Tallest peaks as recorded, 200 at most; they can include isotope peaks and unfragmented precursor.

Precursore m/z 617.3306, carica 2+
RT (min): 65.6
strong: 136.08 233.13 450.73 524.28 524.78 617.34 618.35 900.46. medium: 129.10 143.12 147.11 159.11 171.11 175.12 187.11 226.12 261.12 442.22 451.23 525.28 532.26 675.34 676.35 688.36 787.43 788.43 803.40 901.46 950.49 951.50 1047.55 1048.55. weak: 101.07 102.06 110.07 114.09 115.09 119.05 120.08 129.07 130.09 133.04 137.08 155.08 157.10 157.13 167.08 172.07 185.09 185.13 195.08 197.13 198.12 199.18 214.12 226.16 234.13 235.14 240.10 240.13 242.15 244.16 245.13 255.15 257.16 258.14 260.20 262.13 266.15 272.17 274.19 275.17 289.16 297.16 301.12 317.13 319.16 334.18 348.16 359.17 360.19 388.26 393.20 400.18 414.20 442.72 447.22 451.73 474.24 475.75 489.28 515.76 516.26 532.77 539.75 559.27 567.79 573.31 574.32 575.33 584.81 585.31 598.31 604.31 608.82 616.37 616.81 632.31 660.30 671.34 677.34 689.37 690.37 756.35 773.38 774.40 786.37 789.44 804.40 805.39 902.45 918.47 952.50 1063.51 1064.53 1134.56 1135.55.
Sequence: VSPYVNGEIQK (secure)
Modifications: none; Elemental formula: C55H88N14O18; Calculated mass: 1232.6401 Da; Precursor error: +5.3 ppm; Bonds covered: 9 of 10; Source protein: Interferon-induced 35 kDa protein (IFI35, P80217); Residues: 211-221; Species: Homo sapiens; Neutral mass: 1232.647 Da
Ion assignments:
ion	m/z
imm. Y	136.08
y9^2	524.28
int PY-CO	233.13
y9^2+i	524.78
y7	787.43
int PY	261.12
y8	950.49
y6	688.36
a2	159.11
y9	1047.55
y1	147.11
y1-H2O	129.10
b2	187.11
y7+i	788.43
y9^2+2i	525.28
y8+i	951.50
y9+i	1048.55
y5	574.32
y6+i	689.37
y1-NH3	130.09
y10^2	567.79
int PYV	360.19
y2	275.17
y2-NH3	258.14
imm. Y+i	137.08
imm. Q	101.07
y9-NH3^2	515.76
y5+i	575.33
y2-H2O	257.16
int SP-CO	157.10
int PYVNGE	660.30
int PY+i	262.13
y3	388.26
int SP	185.09
int SPY	348.16
int PY-CO+i	234.13
int IQ	242.15
y7+2i	789.44
imm. E	102.06
y6-NH3	671.34
int SP-H2O	167.08
int VN	214.12
b4	447.22
b3-H2O	266.15
int PYVN	474.24
y9-NH3^2+i	516.26
int NGE	301.12
int NGEI	414.20
y8^2	475.75
int NG	172.07
y6+2i	690.37
precursor-NH3^2	608.82
int VNGE	400.18

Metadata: The sample originates from Homo sapiens. Recorded for this sample: material: cell line; clinical group: cervical cancer; strain: ME180C13. The digesting enzyme was trypsin. Method used for fragmentation: HCD.